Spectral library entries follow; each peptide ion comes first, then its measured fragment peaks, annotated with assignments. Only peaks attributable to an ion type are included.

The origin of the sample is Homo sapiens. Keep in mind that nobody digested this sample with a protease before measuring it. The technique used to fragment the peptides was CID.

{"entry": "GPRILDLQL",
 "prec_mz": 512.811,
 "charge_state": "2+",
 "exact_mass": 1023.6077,
 "ms2": [[242.149,54,"y2-H2O"],[243.134,35,"y2-NH3"],[260.159,58,"y2"],[383.234,82,"b7 2+"],[424.263,46,"b4"],[438.258,94,"b8-H2O 2+"],[438.752,161,"b8-NH3 2+"],[447.264,999,"b8 2+"],[488.270,55,"y4"],[537.350,89,"b5"],[652.377,139,"b6"],[765.459,153,"b7"],[893.520,63,"b8"]]}
Confidence: 99%

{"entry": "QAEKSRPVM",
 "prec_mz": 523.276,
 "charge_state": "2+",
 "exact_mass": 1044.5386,
 "ms2": [[182.092,200,"b2-H2O"],[197.128,90,"internal PV"],[311.136,224,"b3-H2O"],[329.144,56,"b3"],[346.179,171,"y3"],[350.694,65,"b6 2+"],[359.207,116,"y6 2+"],[414.723,79,"y7-H2O 2+"],[439.229,117,"b4-H2O"],[439.745,367,"b8-H2O 2+"],[440.239,335,"b8-NH3 2+"],[448.752,264,"b8 2+"],[502.281,229,"y4"],[571.300,90,"y5-H2O"],[589.313,999,"y5"],[682.362,126,"b6-H2O"],[683.346,207,"b6-NH3"],[717.408,376,"y6"],[828.437,56,"y7-H2O"],[846.450,453,"y7"]]}
Confidence: 99%

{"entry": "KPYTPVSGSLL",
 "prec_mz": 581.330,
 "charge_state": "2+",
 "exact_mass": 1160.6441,
 "ms2": [[245.185,158,"y2"],[450.236,316,"b9-H2O 2+"],[459.238,234,"b9 2+"],[476.272,262,"y5"],[490.265,875,"b4"],[506.776,999,"b10-H2O 2+"],[515.781,952,"b10 2+"],[558.295,229,"internal PYTPV"],[672.393,475,"y7"],[686.388,525,"b6"],[773.423,194,"b7"],[899.461,183,"b9-H2O"],[917.472,677,"b9"],[1030.554,315,"b10"]]}
Confidence: 99%